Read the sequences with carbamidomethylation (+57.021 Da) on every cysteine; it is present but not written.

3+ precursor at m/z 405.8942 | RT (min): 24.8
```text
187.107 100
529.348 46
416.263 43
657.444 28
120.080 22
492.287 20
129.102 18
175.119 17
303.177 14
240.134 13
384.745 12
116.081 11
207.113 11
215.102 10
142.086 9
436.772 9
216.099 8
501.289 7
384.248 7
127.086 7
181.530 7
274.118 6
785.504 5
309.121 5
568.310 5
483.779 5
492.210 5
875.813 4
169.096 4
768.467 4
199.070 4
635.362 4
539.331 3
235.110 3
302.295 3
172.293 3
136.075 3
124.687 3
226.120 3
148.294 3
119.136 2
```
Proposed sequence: DVESQKILQR
Assignment confidence: 0.99
Chemical formula: C51H90N16O18
Precursor mass error: -0.9 ppm
Explained intensity: 65%
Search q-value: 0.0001
Source protein: Protein LSM12 (LSM12, Q3MHD2)
Residues: 172-181
Protein's organism: Homo sapiens
Order taken from the database: D1-V2
Ion assignments:
175.119,y1
187.107,a2
215.102,b2
216.099,internal SQ
303.177,y2
384.745,y6-NH3++
416.263,y3
436.772,y7++
492.287,y8-H2O++
501.289,y8++
529.348,y4
657.444,y5
768.467,y6-NH3
785.504,y6

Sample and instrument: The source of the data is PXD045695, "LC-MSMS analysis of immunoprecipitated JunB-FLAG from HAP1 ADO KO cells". The biological source of the sample is Homo sapiens. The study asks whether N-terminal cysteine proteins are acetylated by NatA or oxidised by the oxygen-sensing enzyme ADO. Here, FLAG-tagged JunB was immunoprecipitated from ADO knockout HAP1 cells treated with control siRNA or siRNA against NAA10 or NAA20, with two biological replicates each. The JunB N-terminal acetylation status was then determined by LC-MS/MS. The sample: strain: HAP1; material: cells; genotype: ADO knockout, transfected with JUNB-FLAG plasmid; health: chronic myelogenous leukemia derived cell line; treatment: non-targeting control siRNA; dose: 25 nM siRNA; medium: IMDM; extract: JUNB-FLAG immunoprecipitation (Flag-Trap), Arg-C digest. Mass spectrometer: Orbitrap Eclipse. Fragmentation method: HCD.